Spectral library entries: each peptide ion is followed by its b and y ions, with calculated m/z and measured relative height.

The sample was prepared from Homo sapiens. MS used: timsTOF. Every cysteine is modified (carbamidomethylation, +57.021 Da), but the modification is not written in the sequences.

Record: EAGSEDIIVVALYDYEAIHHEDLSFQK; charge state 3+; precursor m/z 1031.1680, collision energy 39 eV
275.171 36 y2
474.183 36 b5
509.272 37 y4
570.775 54 y9^2
589.210 36 b6
622.356 12 y5
702.294 100 b7
815.378 23 b8
866.402 31 y14^2
914.447 17 b9
947.934 26 y15^2
1004.476 33 y16^2
1013.515 34 b10
1039.995 85 y17^2
1084.552 43 b11
1089.529 67 y18^2
1113.539 23 b20^2
1139.063 40 y19^2
1140.543 42 y9
1195.605 70 y20^2
1197.636 20 b12
1252.147 29 y21^2
1309.661 35 y22^2
1324.664 24 y11
1374.182 22 y23^2
1446.208 28 y25^2
1453.707 17 y12

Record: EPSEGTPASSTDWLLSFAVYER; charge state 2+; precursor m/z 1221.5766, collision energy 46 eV
443.177 100 b4
500.199 24 b5
601.246 35 b6
943.400 35 b10
984.515 51 y8
1044.448 12 b11
1283.678 16 y10
1458.638 12 b14

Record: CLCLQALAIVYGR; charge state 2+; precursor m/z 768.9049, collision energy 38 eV
232.140 49 y2
274.122 36 b2
395.204 38 y3
434.153 100 b3
494.272 90 y4
547.237 49 b4
607.356 65 y5
675.295 24 b5
678.393 65 y6
746.332 75 b6
791.477 18 y7
859.416 17 b7
862.515 57 y8
930.454 73 b8
990.573 48 y9
1043.538 23 b9
1103.657 27 y10
1263.688 22 y11
1362.691 35 b12

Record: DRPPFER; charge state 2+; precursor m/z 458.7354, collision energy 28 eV
272.135 97 b2
369.188 46 b3
451.230 68 y3
548.283 97 y4
613.309 22 b5
645.336 100 y5
742.352 68 b6

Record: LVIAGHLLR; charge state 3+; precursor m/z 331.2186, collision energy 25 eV
269.677 94 y4^2
288.203 38 y2
401.287 100 y3
538.346 53 y4
595.367 44 y5
666.405 29 y6

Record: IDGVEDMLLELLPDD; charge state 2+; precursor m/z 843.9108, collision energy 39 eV
346.124 100 y3
459.209 49 y4
572.293 38 y5
629.278 33 b6
701.335 52 y6
760.318 47 b7
873.402 75 b8
986.486 47 b9
1115.529 32 b10
1173.571 38 y10
1228.613 40 b11

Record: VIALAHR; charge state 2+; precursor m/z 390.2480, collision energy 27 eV
213.160 20 b2
284.197 17 b3
496.299 67 y4
567.336 100 y5
605.377 16 b6
680.420 55 y6

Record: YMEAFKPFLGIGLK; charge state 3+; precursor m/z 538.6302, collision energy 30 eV
295.111 24 b2
317.218 77 y3
422.768 91 y8^2
424.154 23 b3
430.302 60 y4
486.816 61 y9^2
487.324 35 y5
507.741 33 b8^2
560.350 54 y10^2
595.868 47 y11^2
600.408 25 y6
649.336 21 b11^2
660.390 93 y12^2
725.910 100 y13^2
747.476 33 y7
844.529 79 y8
972.624 51 y9
1119.693 37 y10
1319.772 17 y12
1354.686 39 b12

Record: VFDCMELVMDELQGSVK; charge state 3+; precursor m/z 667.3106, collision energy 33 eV
518.293 67 y5
553.282 93 y10^2
631.377 39 y6
653.242 56 b5
782.285 83 b6
875.447 76 y8
895.369 49 b7
994.437 100 b8
1006.487 60 y9

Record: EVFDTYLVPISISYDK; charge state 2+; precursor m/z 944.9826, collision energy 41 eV
262.140 9 y2
491.214 30 b4
512.235 20 y4
592.261 9 b5
625.319 19 y5
712.351 13 y6
755.325 16 b6
825.435 12 y7
868.409 22 b7
922.488 100 y8
967.477 18 b8
1021.556 14 y9
1064.530 4 b9
1134.641 24 y10
1297.704 6 y11
1398.751 11 y12
1513.778 6 y13
1660.847 6 y14

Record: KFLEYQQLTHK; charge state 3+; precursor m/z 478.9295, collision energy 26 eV
249.655 83 y4^2
276.171 48 b2
284.172 21 y2
377.714 83 y6^2
385.219 43 y3
389.255 33 b3
459.246 100 y7^2
498.303 38 y4
518.297 49 b4
523.767 65 y8^2
576.308 27 b9^2
580.309 41 y9^2
626.362 50 y5
644.838 80 b10^2
653.843 76 y10^2
681.361 66 b5
754.421 51 y6
809.419 41 b6
917.484 49 y7
937.478 67 b7
1046.526 25 y8